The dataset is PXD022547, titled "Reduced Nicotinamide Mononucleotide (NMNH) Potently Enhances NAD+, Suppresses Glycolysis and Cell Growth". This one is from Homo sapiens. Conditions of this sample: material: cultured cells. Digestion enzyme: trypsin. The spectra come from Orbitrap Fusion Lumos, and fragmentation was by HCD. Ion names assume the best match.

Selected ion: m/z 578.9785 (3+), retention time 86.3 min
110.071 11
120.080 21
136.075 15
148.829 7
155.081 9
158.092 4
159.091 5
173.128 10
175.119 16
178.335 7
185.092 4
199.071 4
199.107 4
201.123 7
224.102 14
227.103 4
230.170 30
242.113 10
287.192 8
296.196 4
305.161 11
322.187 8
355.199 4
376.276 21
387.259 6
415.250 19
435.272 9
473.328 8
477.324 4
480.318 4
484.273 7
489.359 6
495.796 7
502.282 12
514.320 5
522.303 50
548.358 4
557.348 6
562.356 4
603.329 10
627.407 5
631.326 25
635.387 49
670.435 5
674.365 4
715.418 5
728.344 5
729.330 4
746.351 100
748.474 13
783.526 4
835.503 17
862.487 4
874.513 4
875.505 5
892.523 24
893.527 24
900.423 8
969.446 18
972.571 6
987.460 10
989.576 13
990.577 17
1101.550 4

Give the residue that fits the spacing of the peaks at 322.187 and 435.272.
Gap: 113.085 | Match: leucine or isoleucine (L/I) | Residue mass: 113.084

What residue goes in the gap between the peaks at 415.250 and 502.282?
The gap comes to 87.032. The residue that fits is serine (S), residue mass 87.032.

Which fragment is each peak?
b5 746.351
y4 522.303
y5 635.387
tag ion 230.170
b4 631.326
y8 M+1 893.527
y8 892.523
immonium F 120.080
b2 415.250
b8-H2O 969.446
y7 835.503
y1 175.119
internal PGS-H2O 224.102
y9 989.576
y6 748.474
b3 502.282
y2-NH3 305.161
internal PGS 242.113
b8 987.460
a4 603.329
internal SL-CO 173.128
internal PG 155.081
y3 435.272
y2 322.187
b1 287.192
b7 900.423
b3-H2O 484.273
internal SL 201.123
a2 387.259
b5-H2O 728.344
y8-NH3 875.505
y8-H2O 874.513
y1-NH3 158.092
internal PGSL 355.199
b5-NH3 729.330

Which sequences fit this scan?
[TMT6plex]-GQSEDPGSLLSLFR
Confidence: 0.99

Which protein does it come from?
Amino acid transporter heavy chain SLC3A2 (SLC3A2, P08195), residues 511 to 524.

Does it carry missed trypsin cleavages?
Zero missed sites.

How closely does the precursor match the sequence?
With a calculated m/z of 578.9790, the error comes to -0.8 ppm.